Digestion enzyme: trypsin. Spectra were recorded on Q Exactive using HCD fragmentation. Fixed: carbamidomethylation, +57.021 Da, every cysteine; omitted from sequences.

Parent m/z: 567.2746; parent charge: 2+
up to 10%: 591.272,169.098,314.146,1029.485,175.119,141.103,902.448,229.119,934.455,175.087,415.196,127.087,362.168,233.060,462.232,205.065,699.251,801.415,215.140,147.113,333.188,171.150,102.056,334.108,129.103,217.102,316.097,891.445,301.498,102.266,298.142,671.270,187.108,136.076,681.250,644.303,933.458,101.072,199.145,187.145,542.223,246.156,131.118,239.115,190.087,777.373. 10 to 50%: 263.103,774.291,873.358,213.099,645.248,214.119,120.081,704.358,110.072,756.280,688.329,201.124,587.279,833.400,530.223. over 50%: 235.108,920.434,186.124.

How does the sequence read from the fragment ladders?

For the precursor at m/z 567.2746 in charge state 2+, the neutral mass is 1132.535 Da.

Series: y; read from: C-terminus; start: water plus a proton (19.018):
y1 175.119: +156.101 = R
y2 246.156: +71.037 = A
y3 333.188: +87.032 = S
y4 462.232: +129.044 = E
y5 591.272: +129.040 = E
y6 704.358: +113.086 = L/I
y7 833.400: +129.042 = E
y8 920.434: +87.034 = S
Gap between the last y ion and the whole peptide (MH+): 213.11 = perhaps G + R, or N + V (order unknown)

What the steps support is [213.11]SELEESAR; they leave the rest open. Leu and Ile weigh the same, so both are written L.

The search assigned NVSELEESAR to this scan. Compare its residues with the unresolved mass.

213.11: NV, 213.111 by calculation
The peptide's calculated mass is 1132.536 Da.

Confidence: high
Marked peaks:
* 920.434 = y8
* 186.124 = a2
* 214.119 = b2
* 704.358 = y6
* 833.400 = y7
* 591.272 = y5
* 175.119 = y1
* 462.232 = y4
* 333.188 = y3
* 102.056 = imm E
* 246.156 = y2